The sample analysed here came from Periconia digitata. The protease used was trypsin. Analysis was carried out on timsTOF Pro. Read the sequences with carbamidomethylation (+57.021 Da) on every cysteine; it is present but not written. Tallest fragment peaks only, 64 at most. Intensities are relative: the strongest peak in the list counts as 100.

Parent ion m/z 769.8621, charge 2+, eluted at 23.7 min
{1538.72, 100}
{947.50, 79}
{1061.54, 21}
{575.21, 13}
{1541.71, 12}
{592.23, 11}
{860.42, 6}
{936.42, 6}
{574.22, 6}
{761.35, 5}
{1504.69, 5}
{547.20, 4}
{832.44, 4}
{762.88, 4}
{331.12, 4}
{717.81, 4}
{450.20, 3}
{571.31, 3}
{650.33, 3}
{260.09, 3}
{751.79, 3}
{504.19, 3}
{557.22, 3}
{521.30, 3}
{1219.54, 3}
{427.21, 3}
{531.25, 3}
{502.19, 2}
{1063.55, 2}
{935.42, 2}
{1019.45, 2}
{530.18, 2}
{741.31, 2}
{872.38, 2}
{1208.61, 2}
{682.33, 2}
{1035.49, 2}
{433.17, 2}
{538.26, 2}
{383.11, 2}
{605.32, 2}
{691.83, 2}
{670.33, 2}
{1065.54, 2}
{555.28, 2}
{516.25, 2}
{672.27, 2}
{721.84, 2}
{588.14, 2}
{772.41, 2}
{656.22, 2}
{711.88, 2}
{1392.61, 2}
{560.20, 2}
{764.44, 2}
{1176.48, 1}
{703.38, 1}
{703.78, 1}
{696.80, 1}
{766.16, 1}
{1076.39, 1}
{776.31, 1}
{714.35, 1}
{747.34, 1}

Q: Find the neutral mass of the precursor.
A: Multiplying (m/z − 1.00728) by 2 gives a neutral mass of 1537.710 Da.

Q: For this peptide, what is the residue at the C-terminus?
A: Lysine, symbol K.

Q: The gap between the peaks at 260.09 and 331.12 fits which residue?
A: Peak-to-peak difference 71.03; matches alanine (A), residue mass 71.04.

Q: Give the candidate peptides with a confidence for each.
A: SGDAFNPSLESSVTK
ID confidence: firm
Also possible: none found

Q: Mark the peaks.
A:
- b3, 260.09
- b4, 331.12
- y5, 521.30
- b6-H2O, 574.22
- b6-NH3, 575.21
- b6, 592.23
- y6, 650.33
- b7-NH3, 672.27
- prec-NH3++, 761.35
- b8, 776.31
- y8-H2O, 832.44
- b9-NH3, 872.38
- y9, 947.50
- y10, 1061.54
- y11, 1208.61
- b14, 1392.61
- prec, 1538.72

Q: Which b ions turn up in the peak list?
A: b3, b4, b6, b8 and b14.

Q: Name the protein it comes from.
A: Uncharacterized protein (PDIGIT_LOCUS3637, A0A9W4U7S3), residues 80 to 94.